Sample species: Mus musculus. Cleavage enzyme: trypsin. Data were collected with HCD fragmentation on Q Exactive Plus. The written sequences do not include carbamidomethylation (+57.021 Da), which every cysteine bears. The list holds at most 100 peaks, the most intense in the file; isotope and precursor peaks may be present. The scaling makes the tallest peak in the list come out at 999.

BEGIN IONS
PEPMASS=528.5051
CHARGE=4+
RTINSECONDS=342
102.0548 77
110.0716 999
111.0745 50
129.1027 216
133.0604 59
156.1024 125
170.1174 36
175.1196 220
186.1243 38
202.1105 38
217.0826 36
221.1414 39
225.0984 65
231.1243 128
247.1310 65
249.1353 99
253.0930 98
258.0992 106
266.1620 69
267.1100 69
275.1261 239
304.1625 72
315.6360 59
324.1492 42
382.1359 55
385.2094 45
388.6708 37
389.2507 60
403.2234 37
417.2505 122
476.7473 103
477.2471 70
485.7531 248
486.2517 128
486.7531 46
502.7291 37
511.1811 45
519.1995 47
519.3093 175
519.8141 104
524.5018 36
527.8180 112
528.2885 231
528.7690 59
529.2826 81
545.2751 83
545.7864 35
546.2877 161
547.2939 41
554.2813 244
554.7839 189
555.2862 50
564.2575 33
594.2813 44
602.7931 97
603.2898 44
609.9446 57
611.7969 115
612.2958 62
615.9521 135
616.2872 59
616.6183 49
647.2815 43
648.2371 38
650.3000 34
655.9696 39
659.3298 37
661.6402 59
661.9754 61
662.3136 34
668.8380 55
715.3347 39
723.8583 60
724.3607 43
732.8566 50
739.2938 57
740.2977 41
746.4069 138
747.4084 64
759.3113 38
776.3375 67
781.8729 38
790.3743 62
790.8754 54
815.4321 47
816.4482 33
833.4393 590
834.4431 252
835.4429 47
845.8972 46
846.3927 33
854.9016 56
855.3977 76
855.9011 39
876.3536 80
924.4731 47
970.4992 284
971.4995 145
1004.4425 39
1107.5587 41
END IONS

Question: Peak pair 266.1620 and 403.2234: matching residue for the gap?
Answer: The distance between the peaks is 137.0614, which fits the residue mass of histidine (H), 137.0589.

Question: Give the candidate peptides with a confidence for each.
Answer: KHHEDEIDHHSK(lac)EIER
Est. probability: 90%
Runners-up: none

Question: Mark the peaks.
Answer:
mz,ion
175.1196,y1+ +R
304.1625,y2+ +E
417.2505,y3+ +I
546.2877,y4+ +E
746.4069,y5+ +K(lac)
833.4393,y6+ +S
970.4992,y7+ +H
485.7531,y7++
1107.5587,y8+ +H
554.2813,y8++
611.7969,y9++ +D
732.8566,y11++ +EI
790.3743,y12++ +D
854.9016,y13++ +E
615.9521,y14+++ +H
661.6402,y15+++ +H
266.1620,b2+ +KH
403.2234,b3+ +H
324.1492,b5++ +ED
776.3375,b6+ +E
388.6708,b6++
1004.4425,b8+ +ID
502.7291,b8++
815.4321,y6-H2O+
476.7473,y7-H2O++
545.2751,y8-H2O++
602.7931,y9-H2O++
659.3298,y10-H2O++
723.8583,y11-H2O++
845.8972,y13-H2O++
249.1353,b2-NH3+
385.2094,b3-H2O+
315.6360,b5-NH3++
759.3113,b6-NH3+
225.0984,int. HS
247.1310,int. HH-CO
253.0930,int. DH
267.1100,int. HE
275.1261,int. HH
382.1359,int. HED
511.1811,int. HEDE
519.1995,int. HHED
102.0548,Imm-E
110.0716,Imm-H
111.0745,Imm-H isotope
477.2471,y7-H2O++ isotope
486.2517,y7++ isotope
486.7531,y7++ 2nd isotope
547.2939,y4+ isotope
554.7839,y8++ isotope
555.2862,y8++ 2nd isotope
603.2898,y9-H2O++ isotope
612.2958,y9++ isotope
616.2872,y14+++ isotope
616.6183,y14+++ 2nd isotope
661.9754,y15+++ isotope
662.3136,y15+++ 2nd isotope
724.3607,y11-H2O++ isotope
747.4084,y5+ isotope
790.8754,y12++ isotope
834.4431,y6+ isotope
835.4429,y6+ 2nd isotope
846.3927,y13-H2O++ isotope
855.3977,y13++ isotope
855.9011,y13++ 2nd isotope
971.4995,y7+ isotope